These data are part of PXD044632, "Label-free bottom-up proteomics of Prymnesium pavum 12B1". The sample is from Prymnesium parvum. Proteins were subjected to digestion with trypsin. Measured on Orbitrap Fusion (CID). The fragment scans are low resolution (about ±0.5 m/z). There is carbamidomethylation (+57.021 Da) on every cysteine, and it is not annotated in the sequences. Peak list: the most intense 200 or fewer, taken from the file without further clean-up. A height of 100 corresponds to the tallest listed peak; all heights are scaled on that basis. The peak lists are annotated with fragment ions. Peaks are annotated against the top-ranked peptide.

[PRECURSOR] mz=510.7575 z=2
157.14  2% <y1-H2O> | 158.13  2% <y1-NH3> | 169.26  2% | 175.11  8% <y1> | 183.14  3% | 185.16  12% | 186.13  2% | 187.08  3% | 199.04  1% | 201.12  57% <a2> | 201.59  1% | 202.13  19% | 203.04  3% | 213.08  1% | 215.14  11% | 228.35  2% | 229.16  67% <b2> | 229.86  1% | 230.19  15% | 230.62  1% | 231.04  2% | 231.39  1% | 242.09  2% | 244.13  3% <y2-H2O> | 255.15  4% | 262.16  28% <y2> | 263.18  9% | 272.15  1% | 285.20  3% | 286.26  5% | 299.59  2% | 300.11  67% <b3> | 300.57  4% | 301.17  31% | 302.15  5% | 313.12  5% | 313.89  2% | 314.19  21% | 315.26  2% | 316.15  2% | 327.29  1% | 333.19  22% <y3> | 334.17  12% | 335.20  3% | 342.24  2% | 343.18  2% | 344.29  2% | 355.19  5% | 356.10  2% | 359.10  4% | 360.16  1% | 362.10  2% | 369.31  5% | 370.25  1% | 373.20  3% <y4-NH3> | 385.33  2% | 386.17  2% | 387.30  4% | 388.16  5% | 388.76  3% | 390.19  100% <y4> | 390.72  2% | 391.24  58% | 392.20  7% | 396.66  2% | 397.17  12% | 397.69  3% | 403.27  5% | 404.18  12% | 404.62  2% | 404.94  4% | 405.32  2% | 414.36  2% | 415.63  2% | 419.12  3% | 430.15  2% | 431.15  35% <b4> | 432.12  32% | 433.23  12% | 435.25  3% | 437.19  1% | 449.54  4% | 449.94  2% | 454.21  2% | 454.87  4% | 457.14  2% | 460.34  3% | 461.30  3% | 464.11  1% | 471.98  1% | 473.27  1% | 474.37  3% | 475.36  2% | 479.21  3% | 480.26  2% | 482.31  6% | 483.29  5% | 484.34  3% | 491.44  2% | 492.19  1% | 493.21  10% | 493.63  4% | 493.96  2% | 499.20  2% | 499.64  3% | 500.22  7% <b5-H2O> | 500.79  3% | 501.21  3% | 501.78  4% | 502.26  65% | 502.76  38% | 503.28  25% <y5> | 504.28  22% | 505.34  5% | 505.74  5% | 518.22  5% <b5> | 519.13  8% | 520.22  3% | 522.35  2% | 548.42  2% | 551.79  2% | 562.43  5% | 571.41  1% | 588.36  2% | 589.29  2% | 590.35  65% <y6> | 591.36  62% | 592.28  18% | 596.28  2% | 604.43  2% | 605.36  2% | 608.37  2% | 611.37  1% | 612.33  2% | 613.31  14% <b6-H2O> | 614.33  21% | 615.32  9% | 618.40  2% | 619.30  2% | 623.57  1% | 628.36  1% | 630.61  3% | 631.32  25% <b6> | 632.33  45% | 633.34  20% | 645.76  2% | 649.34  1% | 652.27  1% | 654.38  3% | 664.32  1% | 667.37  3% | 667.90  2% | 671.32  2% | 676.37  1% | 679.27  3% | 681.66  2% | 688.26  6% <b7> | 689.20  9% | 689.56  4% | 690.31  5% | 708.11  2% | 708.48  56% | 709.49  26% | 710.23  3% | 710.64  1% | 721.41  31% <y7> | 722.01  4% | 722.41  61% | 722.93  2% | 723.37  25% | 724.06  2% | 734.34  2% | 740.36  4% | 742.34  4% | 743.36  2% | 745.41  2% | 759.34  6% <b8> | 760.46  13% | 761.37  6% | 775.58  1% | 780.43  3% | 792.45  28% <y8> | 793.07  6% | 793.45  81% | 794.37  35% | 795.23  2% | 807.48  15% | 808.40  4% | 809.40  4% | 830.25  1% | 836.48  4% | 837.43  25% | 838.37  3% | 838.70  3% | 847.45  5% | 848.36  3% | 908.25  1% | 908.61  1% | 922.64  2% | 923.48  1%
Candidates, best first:
  DLAMSLGASR [very high]
Monoisotopic mass: 1019.5070 Da | Precursor error: -6.4 ppm | Matched intensity: 32% | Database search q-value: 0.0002 | Protein match: Enoyl reductase (ER) domain-containing protein (AB1Y20_020016, A0AB34JWU6) | Position in protein: 218-227 | Taxon: Prymnesium parvum | Measured neutral mass: 1019.500 Da